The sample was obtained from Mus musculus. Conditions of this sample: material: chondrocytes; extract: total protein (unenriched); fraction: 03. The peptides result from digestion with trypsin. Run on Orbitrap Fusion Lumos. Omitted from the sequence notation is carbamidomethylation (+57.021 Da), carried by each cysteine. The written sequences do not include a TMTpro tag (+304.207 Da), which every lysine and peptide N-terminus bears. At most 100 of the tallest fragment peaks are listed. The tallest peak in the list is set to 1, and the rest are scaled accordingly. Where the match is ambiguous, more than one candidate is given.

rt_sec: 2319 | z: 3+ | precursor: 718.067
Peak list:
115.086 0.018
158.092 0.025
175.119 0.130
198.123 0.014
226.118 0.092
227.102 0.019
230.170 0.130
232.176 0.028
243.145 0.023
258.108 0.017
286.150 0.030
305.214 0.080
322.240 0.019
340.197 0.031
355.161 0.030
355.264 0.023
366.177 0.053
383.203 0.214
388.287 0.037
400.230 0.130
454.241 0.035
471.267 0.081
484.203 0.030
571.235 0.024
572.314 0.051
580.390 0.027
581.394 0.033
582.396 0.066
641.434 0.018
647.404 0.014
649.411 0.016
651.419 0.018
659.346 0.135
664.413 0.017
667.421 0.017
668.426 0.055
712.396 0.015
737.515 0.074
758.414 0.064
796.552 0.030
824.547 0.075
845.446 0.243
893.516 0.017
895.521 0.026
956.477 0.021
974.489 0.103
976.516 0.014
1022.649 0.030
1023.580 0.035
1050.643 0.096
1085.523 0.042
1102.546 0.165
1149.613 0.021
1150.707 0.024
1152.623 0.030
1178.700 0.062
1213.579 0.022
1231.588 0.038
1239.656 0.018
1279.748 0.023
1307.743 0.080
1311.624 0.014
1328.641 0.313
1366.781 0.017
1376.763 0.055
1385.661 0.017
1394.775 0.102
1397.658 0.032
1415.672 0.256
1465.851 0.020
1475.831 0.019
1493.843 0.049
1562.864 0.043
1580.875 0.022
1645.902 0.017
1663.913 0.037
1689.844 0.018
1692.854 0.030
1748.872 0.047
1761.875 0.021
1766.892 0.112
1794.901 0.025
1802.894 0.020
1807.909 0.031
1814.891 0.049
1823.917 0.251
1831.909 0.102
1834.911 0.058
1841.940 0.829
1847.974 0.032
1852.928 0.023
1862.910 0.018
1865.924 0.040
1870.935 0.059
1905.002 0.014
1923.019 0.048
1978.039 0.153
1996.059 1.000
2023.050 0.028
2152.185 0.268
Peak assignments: y1 +R (175.12); y3 +PQ (400.23); y4 +A (471.27); y5 +T (572.31); y6 +S (659.35); y7 +V (758.41); y8 +S (845.45); y9 +E (974.49); y10 +Q (1102.55); y11 +E (1231.59); y12 +P (1328.64); y13 +S (1415.67); b1 +K (737.52); b2 +S (824.55); b4 +PE (1050.64); b5 +Q (1178.70); b6 +E (1307.74); b7 +S (1394.78); b8 +V (1493.84); b9 +S (1580.88); y1-NH3 (158.09); y2-NH3 (286.15); y3-NH3 (383.20); y4-NH3 (454.24); y9-H2O (956.48); y10-NH3 (1085.52); y11-H2O (1213.58); y12-NH3 (1311.62); y13-H2O (1397.66); b7-H2O (1376.76); b8-H2O (1475.83); b9-H2O (1562.86); b10-H2O (1663.91); a2 (796.55); a4 (1022.65); a5 (1150.71); a6 (1279.75); a7 (1366.78); a8 (1465.85); parent-NH3 3+ (712.40); parent (2152.19); internal-PQ-CO (198.12); internal-PQ (226.12); internal-PE (227.10); internal-EQ (258.11); internal-PEQ (355.16); internal-PEQE (484.20); internal-PEQES (571.24); cleaved tag (305.21)
Match: KSPEQESVSTAPQR
ID confidence: 0.99
Mods: only the fixed ones; Formula: C79[13C]14H156N22[15N]4O31; Bonds covered: 12 of 13; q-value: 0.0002; Precursor neutral mass: 2151.179 Da; Residues whose order the peaks leave open: P12-Q13